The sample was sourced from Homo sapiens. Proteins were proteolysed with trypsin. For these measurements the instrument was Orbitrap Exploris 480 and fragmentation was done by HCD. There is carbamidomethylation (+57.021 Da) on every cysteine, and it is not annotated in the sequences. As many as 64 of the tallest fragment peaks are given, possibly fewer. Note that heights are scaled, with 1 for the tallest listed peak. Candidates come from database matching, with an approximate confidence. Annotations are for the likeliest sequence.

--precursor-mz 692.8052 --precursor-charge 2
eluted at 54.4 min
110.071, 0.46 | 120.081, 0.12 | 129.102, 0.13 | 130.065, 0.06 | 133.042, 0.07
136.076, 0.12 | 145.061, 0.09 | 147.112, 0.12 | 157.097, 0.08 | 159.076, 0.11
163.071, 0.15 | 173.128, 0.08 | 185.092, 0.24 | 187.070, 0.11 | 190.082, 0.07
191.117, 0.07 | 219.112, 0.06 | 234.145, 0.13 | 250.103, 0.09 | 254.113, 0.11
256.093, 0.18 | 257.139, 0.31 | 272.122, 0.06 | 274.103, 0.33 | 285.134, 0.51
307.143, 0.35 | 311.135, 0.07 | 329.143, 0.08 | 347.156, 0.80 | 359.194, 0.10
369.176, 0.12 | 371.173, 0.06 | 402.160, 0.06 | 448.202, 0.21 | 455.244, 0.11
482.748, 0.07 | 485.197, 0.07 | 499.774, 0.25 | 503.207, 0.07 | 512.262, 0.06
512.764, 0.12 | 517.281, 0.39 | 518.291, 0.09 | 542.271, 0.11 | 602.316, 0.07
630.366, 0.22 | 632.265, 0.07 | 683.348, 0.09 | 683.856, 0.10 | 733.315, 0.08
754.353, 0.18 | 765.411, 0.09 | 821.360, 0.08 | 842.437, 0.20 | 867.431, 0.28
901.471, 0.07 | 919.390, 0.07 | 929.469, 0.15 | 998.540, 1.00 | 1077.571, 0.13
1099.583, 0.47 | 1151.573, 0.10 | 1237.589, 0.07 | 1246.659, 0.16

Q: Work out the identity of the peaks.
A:
347.156  y4+
274.103  b3+
448.202  y5+
256.093  b3-H2O+
163.071  y2+
120.081  imm(F)
159.076  a2+
254.113  int(PSS-H2O)
187.070  b2+
145.061  y2-H2O+
250.103  y3+
733.315  b8-H2O+
329.143  y4-H2O+
919.390  b9-H2O+
485.197  b6-H2O+
503.207  b6+
632.265  b7-H2O+
272.122  int(PSS)
402.160  b5+

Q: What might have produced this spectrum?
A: {"DASGATFTWTPSSG": "firm, 99%"}

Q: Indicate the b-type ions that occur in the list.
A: b2, b3, b5 and b6.

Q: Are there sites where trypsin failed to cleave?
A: Zero missed sites.